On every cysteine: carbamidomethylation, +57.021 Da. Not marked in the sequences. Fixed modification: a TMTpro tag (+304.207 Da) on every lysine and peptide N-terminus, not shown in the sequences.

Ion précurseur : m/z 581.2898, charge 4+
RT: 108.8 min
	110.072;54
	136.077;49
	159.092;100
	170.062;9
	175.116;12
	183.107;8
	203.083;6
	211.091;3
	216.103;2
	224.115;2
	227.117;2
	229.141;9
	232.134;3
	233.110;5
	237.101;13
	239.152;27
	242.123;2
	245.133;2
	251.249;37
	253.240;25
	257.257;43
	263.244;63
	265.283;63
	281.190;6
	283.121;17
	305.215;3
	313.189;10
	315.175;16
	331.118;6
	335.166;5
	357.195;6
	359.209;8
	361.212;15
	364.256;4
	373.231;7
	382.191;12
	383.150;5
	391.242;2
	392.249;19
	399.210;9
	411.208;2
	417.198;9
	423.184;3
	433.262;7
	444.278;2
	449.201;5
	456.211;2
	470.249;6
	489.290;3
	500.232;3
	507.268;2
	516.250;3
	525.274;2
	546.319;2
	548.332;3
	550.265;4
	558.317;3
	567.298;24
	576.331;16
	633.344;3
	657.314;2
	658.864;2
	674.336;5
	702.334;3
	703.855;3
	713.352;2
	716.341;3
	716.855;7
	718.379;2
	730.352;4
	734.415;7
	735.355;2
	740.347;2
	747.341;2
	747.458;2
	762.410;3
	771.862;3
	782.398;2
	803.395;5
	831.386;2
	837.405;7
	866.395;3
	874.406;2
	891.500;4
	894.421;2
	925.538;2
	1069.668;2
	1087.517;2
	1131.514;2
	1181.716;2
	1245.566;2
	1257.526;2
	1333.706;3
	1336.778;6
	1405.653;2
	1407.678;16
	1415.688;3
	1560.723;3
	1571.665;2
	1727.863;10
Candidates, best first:
1. SPSWEPFRDWYPAHSR 99%
Modifications: only the fixed ones; Elemental formula: C102[13C]7H149N27[15N]2O28; Mass error: -0.1 ppm; Source protein: Heat shock protein beta-1 (Hspb1, A0A8C2QII0); Protein positions: 13-28; Species: Cricetulus griseus; Residues the ladder does not order: P6-D9, H14-S15
Peak identities: imm H (110.072), imm Y (136.077), imm W (159.092), y1 (175.116), y4-17^2 (227.117), intact tag (305.215), a1 (364.256), b1 (392.249), y3 (399.210), y4 (470.249), b2 (489.290), a3 (548.332), y5-17 (550.265), b3-18 (558.317), y5 (567.298), b3 (576.331), PFRDW internal (702.334), b9^2 (703.855), y11^2 (716.341), y6 (730.352), a4 (734.415), b4 (762.410), y12-18^2 (771.862), y12 (1560.723)

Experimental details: The sample was sourced from Cricetulus griseus. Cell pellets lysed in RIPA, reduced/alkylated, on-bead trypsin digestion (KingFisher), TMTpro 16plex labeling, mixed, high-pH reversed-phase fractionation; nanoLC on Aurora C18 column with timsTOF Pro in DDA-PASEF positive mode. Experimental condition: run type: fraction series; strain: CHO-K1 GS; material: cells; extract: tryptic peptides, high pH reversed-phase fraction; fraction: fraction 4. Digestion was done with trypsin. Which instrument? timsTOF Pro.